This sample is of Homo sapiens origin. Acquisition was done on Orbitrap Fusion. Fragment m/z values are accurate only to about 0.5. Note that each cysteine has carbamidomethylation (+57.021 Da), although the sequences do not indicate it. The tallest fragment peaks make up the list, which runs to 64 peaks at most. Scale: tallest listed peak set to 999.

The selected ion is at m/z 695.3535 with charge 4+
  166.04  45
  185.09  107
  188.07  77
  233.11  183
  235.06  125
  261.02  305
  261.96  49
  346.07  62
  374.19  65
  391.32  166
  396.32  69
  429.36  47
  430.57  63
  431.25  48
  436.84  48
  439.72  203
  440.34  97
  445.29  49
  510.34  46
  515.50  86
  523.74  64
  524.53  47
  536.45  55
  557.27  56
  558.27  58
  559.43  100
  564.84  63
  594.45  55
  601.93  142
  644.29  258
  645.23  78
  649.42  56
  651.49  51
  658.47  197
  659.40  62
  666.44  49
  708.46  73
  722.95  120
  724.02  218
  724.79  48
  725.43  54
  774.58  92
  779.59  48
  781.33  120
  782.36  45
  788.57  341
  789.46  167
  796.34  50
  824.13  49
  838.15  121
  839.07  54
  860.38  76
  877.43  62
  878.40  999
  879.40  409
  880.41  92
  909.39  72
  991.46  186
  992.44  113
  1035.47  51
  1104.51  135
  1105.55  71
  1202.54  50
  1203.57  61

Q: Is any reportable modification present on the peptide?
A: Yes, it is modified: a heavy SILAC label on R24.

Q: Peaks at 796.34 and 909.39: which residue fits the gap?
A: The separation is 113.05, consistent with leucine or isoleucine (L/I) at residue mass 113.08.

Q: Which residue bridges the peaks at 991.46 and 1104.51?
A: The gap equals 113.05 and corresponds to leucine or isoleucine (L/I), which has a residue mass of 113.08.

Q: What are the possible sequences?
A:
- MEIVDHALHALTDEVIIPHSGWER(+10.01), 0.99

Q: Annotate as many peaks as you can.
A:
185.09  y1
233.11  a2
261.02  b2
346.07  a3
374.19  b3
391.32  y6^2
439.72  y7^2
523.74  b9^2
557.27  y4
559.43  b10^2
644.29  y5
645.23  y5 iso1
666.44  b12^2
724.02  b13^2
781.33  y6
782.36  y6 iso1
788.57  b14^2
796.34  b7
838.15  b15^2
860.38  y7-18
878.40  y7
879.40  y7 iso1
909.39  b8
991.46  y8
992.44  y8 iso1
1104.51  y9
1105.55  y9 iso1